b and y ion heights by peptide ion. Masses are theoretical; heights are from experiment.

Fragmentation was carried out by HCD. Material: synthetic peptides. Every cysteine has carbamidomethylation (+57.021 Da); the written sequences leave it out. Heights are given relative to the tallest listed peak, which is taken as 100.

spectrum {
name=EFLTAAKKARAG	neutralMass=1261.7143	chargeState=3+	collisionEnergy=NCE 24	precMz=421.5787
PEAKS
251.658|1 (y5++) / 277.118|2 (b2+) / 315.706|3 (y6++) / 351.224|9 (y7++) / 374.215|4 (y4+) / 386.743|34 (y8++) / 437.267|100 (y9++) / 493.809|74 (y10++) /
502.310|5 (y5+) / 567.343|7 (y11++) / 630.405|1 (y6+)
}

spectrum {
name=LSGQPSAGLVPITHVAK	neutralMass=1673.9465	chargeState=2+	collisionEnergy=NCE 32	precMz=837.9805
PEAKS
147.113|3 (y1+) / 201.123|36 (b2+) / 218.150|5 (y2+) / 258.145|3 (b3+) / 317.218|5 (y3+) / 386.203|19 (b4+) / 454.277|13 (y4+) / 483.256|2 (b5+) /
553.340|1 (y11++) / 555.325|15 (y5+) / 570.288|2 (b6+) / 596.856|1 (y12++) / 641.325|3 (b7+) / 645.382|25 (y13++) / 668.409|2 (y6+) / 698.347|3 (b8+) /
729.409|1 (b15++) / 765.462|100 (y7+) / 781.438|1 (y16++) / 811.431|3 (b9+) / 864.530|24 (y8+) / 910.499|3 (b10+) / 977.614|7 (y9+) / 1034.636|31 (y10+) /
1105.673|14 (y11+) / 1192.705|14 (y12+) / 1289.758|86 (y13+)
}

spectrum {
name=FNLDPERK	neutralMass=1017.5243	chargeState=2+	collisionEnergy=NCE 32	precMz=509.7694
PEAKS
147.113|2 (y1+) / 262.119|52 (b2+) / 265.158|5 (y4++) / 303.214|6 (y2+) / 375.203|4 (b3+) / 379.214|4 (y6++) / 436.235|10 (y7++) / 490.230|5 (b4+) /
529.309|100 (y4+) / 644.336|25 (y5+) / 757.420|28 (y6+) / 871.463|10 (y7+)
}

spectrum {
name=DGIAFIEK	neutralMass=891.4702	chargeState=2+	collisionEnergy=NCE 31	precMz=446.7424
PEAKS
147.113|13 (y1+) / 173.056|9 (b2+) / 276.155|25 (y2+) / 286.140|12 (b3+) / 357.177|2 (b4+) / 389.239|19 (y3+) / 536.308|26 (y4+) / 607.345|100 (y5+) /
720.429|10 (y6+) / 777.451|3 (y7+)
}

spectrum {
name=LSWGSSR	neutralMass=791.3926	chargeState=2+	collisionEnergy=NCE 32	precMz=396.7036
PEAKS
175.119|16 (y1+) / 201.123|20 (b2+) / 262.151|4 (y2+) / 296.646|2 (y5++) / 349.183|10 (y3+) / 406.204|100 (y4+) / 592.284|80 (y5+) / 679.316|71 (y6+)
}

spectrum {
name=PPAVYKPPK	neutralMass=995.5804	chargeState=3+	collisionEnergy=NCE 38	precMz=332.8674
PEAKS
147.113|23 (y1+) / 171.113|6 (y3++) / 195.113|22 (b2+) / 244.166|98 (y2+) / 266.150|42 (b3+) / 328.692|2 (b6++) / 341.218|100 (y3+) / 365.218|27 (b4+) /
366.226|5 (y6++) / 469.313|4 (y4+) / 528.282|3 (b5+) / 632.377|1 (y5+) / 656.377|3 (b6+)
}

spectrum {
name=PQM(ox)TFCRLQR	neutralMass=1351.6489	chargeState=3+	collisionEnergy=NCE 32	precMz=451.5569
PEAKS
175.119|62 (y1+) / 226.119|55 (b2+) / 286.685|3 (y4++) / 303.178|14 (y2+) / 366.700|14 (y5++) / 373.154|7 (b3+) / 416.262|21 (y3+) / 440.235|62 (y6++) /
474.202|3 (b4+) / 490.758|66 (y7++) / 564.276|72 (y8++) / 628.305|100 (y9++)
}